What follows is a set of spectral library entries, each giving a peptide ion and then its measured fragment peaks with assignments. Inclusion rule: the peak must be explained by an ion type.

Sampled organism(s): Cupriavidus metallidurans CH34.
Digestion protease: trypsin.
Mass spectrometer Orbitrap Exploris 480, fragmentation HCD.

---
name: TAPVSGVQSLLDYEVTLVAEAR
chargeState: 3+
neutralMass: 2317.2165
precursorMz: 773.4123
mz_values: [173.092, 173.128, 175.119, 201.123, 215.138, 246.157, 251.103, 270.142, 279.097, 284.160, 293.112, 375.202, 440.251, 446.236, 545.303, 568.308, 658.391, 759.436, 858.511, 987.548, 1150.610, 1151.621, 1168.608, 1265.635, 1378.726]
intensity_values: [197, 175, 307, 184, 161, 432, 92, 131, 93, 107, 144, 209, 125, 399, 806, 175, 470, 999, 484, 262, 183, 226, 142, 263, 164]
ion: ["b2", "int. SL-28", "y1", "int. SL", "int. TL", "y2", "int. DY-28", "b3", "int. DY", "int. PVS", "int. YE", "y3", "int. PVSGV", "y4", "y5", "int. PVSGVQ", "y6", "y7", "y8", "y9", "y10", "y10 isotope", "b12", "y11", "y12"]
Reliability: near certain

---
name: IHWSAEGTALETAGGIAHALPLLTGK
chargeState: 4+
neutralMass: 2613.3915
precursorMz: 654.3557
mz_values: [183.149, 185.128, 186.123, 187.108, 204.135, 211.144, 215.140, 228.134, 243.134, 251.149, 305.183, 418.266, 432.704, 437.229, 468.226, 475.295, 595.294, 624.377, 628.403, 659.901, 710.423, 724.336, 741.483, 766.429, 774.945, 781.369, 812.536, 864.404, 882.414, 935.442, 949.580, 953.443, 1020.629]
intensity_values: [374, 259, 304, 572, 588, 377, 578, 236, 405, 832, 919, 252, 364, 521, 399, 374, 266, 667, 999, 371, 904, 274, 350, 212, 496, 299, 370, 737, 338, 780, 546, 948, 377]
ion: ["int. LP-28", "int. AL", "y2-18", "y2-17", "y2", "int. LP", "int. LT", "int. GGI", "int. LE", "b2", "y3", "y4", "b8-18^2+", "b3", "b9-18^2+", "y9^2+", "b5", "y13^2+", "y6", "y14^2+", "y15^2+", "b6", "y7", "y16-17^2+", "y16^2+", "b7", "y8", "b8-18", "b8", "b9-18", "y9", "b9", "y10"]
Reliability: near certain